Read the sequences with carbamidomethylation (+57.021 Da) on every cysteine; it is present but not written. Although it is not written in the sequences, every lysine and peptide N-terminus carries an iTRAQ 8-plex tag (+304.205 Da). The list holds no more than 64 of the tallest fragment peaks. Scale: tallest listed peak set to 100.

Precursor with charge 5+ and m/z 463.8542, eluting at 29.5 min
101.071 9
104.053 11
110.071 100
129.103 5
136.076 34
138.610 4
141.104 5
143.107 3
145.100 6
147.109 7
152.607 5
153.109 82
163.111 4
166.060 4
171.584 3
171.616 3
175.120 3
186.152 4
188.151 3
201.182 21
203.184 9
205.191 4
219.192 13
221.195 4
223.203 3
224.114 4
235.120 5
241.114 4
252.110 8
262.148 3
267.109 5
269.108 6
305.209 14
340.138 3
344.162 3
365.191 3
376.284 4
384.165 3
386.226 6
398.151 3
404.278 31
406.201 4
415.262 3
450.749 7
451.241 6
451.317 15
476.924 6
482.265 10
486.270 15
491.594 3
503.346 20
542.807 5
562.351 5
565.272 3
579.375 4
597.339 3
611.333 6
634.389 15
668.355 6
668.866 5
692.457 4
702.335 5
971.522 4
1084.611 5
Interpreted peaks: 451.317 (y1 +K) | 579.375 (y2 +Q) | 404.278 (b1 +V) | 503.346 (b2 +V) | 634.389 (b3 +M) | 386.226 (b4++ +H) | 450.749 (b5++ +E) | 971.522 (b6 +A) | 486.270 (b6++) | 1084.611 (b7 +L) | 542.807 (b7++) | 611.333 (b8++ +H) | 668.355 (b9++ +N) | 491.594 (b10+++ +H) | 562.351 (y2-NH3) | 482.265 (y5-NH3++) | 376.284 (a1) | 224.114 (int(HN-CO)) | 252.110 (int(HN)) | 267.109 (int(HE)) | 365.191 (int(LHN)) | 398.151 (int(MHE)) | 101.071 (Q immonium) | 104.053 (M immonium) | 110.071 (H immonium) | 136.076 (Y immonium) | 305.209 (whole tag)
Rank 1: VVMHEALHNHYTQK
ID confidence: 0.99
Theoretical neutral mass: 2314.2466 Da
Precursor error: -5.2 ppm
Explained intensity: 57%
Backbone bonds with an ion: 12 of 13
Measured neutral mass: 2314.235 Da
Residues whose order the peaks leave open: Y11-T12

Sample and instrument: The sample under study is from Capra hircus. Experimental condition: strain: Anhui white goat; material: ovary; itraq mix: prepubertal and pubertal ovaries. Protease: trypsin. These spectra were measured on Q Exactive HF.